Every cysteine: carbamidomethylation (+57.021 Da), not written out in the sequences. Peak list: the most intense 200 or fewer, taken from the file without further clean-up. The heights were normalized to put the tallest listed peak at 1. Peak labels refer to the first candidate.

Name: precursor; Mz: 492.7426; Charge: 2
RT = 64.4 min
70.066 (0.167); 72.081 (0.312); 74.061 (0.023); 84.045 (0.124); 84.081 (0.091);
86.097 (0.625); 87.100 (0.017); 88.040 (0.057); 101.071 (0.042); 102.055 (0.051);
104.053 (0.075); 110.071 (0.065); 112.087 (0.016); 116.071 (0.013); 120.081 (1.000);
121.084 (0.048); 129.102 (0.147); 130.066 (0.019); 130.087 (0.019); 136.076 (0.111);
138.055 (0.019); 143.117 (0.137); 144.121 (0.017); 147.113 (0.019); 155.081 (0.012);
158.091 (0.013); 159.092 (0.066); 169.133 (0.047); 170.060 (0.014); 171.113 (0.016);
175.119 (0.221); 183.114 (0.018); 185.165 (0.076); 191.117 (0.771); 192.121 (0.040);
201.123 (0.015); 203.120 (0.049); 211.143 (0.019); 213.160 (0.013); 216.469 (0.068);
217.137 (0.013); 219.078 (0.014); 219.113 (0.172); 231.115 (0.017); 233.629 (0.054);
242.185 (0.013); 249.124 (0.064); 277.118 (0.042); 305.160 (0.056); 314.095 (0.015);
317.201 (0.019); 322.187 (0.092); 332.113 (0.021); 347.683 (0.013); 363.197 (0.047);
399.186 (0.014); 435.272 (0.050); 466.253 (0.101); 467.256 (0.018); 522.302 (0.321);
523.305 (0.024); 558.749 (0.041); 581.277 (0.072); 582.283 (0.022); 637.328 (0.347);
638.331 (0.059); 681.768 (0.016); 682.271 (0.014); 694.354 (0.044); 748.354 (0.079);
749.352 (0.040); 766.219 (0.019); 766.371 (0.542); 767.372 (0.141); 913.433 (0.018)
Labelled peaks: 175.119 y1 +R, 322.187 y2 +F, 435.272 y3 +L, 522.302 y4 +S, 637.328 y5 +D, 766.371 y6 +E, 913.433 y7 +F, 219.113 b2 +AF, 158.091 y1-NH3, 305.160 y2-NH3, 191.117 a2, 183.114 internal-SL-H2O, 201.123 internal-SL, 249.124 internal-FE-CO, 277.118 internal-FE, 84.045 Imm-E-H2O, 86.097 Imm-L/I, 88.040 Imm-D, 102.055 Imm-E, 112.087 Imm-R-NH3, 120.081 Imm-F, 87.100 Imm-L/I iso1, 121.084 Imm-F iso1, 192.121 a2 iso1, 523.305 y4 iso1, 638.331 y5 iso1, 767.372 y6 iso1
Shortlist:
* AFEDSLFR (99%)
Monoisotopic mass: 983.4712 Da
Intensity explained: 68%
Backbone bonds with an ion: 7 of 7
Protein's organism: Streptococcus mutans
Observed mass: 983.471 Da

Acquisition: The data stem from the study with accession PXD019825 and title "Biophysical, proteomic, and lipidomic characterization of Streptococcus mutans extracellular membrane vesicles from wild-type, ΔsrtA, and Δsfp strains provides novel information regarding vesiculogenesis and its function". Organism of origin: Streptococcus mutans serotype C. Sample conditions: material: cytoplasmic membrane; medium: Terleckyj defined medium; genotype: srtA deletion. The protein sample was treated with trypsin for digestion. The instrument used was Q Exactive HF.